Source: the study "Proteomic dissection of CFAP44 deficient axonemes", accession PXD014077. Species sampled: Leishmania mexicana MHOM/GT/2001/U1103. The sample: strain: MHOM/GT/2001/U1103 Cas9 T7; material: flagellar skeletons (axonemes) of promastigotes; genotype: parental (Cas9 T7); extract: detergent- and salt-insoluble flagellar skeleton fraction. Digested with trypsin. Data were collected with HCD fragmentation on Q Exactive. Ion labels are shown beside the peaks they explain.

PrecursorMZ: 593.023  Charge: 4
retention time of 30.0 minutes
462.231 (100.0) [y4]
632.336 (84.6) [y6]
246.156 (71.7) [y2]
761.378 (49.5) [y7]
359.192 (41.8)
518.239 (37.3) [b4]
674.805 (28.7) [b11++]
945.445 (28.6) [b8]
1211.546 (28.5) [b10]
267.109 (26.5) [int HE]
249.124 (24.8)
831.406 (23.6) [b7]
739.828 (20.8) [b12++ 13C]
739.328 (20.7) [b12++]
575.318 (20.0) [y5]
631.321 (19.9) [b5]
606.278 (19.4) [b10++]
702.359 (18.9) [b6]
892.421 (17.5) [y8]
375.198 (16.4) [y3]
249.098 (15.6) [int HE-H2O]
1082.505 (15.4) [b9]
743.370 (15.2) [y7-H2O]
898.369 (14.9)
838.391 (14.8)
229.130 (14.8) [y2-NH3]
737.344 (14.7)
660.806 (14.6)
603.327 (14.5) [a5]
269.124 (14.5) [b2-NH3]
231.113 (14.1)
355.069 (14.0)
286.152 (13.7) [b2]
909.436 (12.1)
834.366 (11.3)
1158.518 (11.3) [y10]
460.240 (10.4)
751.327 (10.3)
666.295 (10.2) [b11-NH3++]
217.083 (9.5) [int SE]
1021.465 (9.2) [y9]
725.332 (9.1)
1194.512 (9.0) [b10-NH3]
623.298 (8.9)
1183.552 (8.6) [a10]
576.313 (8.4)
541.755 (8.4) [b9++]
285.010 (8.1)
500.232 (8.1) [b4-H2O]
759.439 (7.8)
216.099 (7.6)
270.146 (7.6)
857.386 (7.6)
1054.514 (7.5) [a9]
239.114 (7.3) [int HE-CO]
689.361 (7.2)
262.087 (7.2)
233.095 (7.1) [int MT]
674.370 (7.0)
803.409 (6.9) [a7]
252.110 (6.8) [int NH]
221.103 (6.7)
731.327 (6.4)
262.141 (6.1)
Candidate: ERMTIAENHEHEMEGLSEAR, probability 0.98
Modified residues: none | Formula: C95H153N31O36S2 | Calculated monoisotopic mass: 2368.0536 Da | Backbone bonds with an ion: 16 of 19 | From protein: Uncharacterized protein (LMXM_22_0730, E9AVQ7) | Stretches of unproven order: E1-R2, M3-T4, A19-R20